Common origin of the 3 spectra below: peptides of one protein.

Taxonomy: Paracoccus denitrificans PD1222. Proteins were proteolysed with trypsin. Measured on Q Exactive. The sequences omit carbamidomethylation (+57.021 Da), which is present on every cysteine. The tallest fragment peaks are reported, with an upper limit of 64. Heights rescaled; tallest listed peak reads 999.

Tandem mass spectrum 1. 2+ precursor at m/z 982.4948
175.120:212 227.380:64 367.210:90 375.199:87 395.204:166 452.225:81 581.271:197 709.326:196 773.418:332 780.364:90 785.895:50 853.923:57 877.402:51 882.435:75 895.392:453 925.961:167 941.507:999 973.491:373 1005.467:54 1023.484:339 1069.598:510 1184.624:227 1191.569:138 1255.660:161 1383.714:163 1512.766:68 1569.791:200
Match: ISGHGEQADKPAPSTIAER - confident
Fragment annotation:
941.51  y9
1069.60  y10
895.39  b9
973.49  parent-H2O²⁺
1023.48  b10
773.42  y7
1184.62  y11
175.12  y1
1569.79  y15
581.27  b6
709.33  b7
925.96  y18²⁺
395.20  b4
1383.71  y13
1255.66  y12
1191.57  b12
367.21  a4
780.36  b8
375.20  y3
452.23  b5
882.44  y17²⁺
1512.77  y14
853.92  y16²⁺
1005.47  b10-H2O

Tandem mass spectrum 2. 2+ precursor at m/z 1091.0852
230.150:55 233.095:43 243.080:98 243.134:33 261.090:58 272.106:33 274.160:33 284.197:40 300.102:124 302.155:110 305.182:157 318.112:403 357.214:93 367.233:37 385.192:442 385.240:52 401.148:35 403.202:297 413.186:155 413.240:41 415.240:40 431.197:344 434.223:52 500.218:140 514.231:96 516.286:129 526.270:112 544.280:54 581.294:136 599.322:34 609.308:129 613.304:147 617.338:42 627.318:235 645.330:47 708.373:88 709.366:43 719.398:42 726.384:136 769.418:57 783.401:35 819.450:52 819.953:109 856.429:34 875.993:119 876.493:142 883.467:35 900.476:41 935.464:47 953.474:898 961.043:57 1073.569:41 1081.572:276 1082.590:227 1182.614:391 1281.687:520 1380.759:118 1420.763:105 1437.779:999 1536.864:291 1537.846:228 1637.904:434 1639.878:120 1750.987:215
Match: EMGILTVGVVTKPFQFEGTK - confident
Fragment annotation:
1437.78  y13
953.47  y8
1281.69  y11
1637.90  y15
318.11  b3
1182.61  y10
431.20  b4
403.20  a4
1536.86  y14
1081.57  y9
627.32  b6-H2O
1082.59  parent-NH3²⁺
1750.99  y16
305.18  y3
413.19  b4-H2O
876.49  y16²⁺ isotope
581.29  y5
726.38  b7-H2O
516.29  a5
300.10  b3-H2O
875.99  y16²⁺
1380.76  y12
526.27  b5-H2O
302.16  internal MGI
1420.76  y13-NH3
243.08  b2-H2O
357.21  internal TVGV
261.09  b2
961.04  y18²⁺
230.15  y2-H2O
544.28  b5
434.22  y4
819.45  y15²⁺
935.46  y8-H2O
645.33  b6
233.10  a2
709.37  y6
617.34  a6
719.40  y13²⁺
900.48  b9
415.24  internal MGIL
284.20  internal GIL
783.40  b8-H2O
856.43  y7

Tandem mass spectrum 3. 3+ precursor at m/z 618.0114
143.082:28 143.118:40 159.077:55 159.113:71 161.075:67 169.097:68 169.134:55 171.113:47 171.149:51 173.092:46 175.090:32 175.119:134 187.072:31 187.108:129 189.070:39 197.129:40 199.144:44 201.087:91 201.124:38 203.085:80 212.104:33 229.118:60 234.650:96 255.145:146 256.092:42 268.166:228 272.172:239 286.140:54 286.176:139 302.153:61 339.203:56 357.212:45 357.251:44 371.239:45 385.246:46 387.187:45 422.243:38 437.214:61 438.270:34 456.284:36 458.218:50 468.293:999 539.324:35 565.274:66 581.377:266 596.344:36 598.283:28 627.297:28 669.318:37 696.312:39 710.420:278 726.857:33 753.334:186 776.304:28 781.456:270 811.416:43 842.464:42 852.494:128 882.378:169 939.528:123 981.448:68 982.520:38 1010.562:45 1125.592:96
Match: VSVVATGIDASAAELPVPR - confident
Fragment annotation:
468.29  y4
710.42  y6
781.46  y7
581.38  y5
272.17  y2
268.17  b3-H2O
255.15  y2-NH3
286.18  b3
175.12  y1
187.11  b2
852.49  y8
939.53  y9
234.65  y4²⁺
1125.59  y11
201.09  internal AE
159.11  a2
169.10  b2-H2O
229.12  internal ID
159.08  internal TG
169.13  internal PV-CO
286.14  internal GID
171.15  internal VV-CO
171.11  internal VA
173.09  internal AT
385.25  b4
1010.56  y10
371.24  y3
357.21  internal SVVA
387.19  internal TGID
199.14  internal VV
357.25  a4
842.46  b9
143.12  internal VA-CO
197.13  internal PV
982.52  b11-H2O
201.12  internal ID-CO
596.34  b7-H2O
456.28  b5
539.32  b6-H2O
438.27  b5-H2O
187.07  internal DA
143.08  internal AA

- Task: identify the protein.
  Cell division protein FtsZ (ftsZ, A1BAK7).

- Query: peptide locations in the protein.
  EMGILTVGVVTKPFQFEGTK (128-147), VSVVATGIDASAAELPVPR (314-332), ISGHGEQADKPAPSTIAER (485-503).

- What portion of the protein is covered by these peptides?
  That is 58 of 544 residues, so 11%.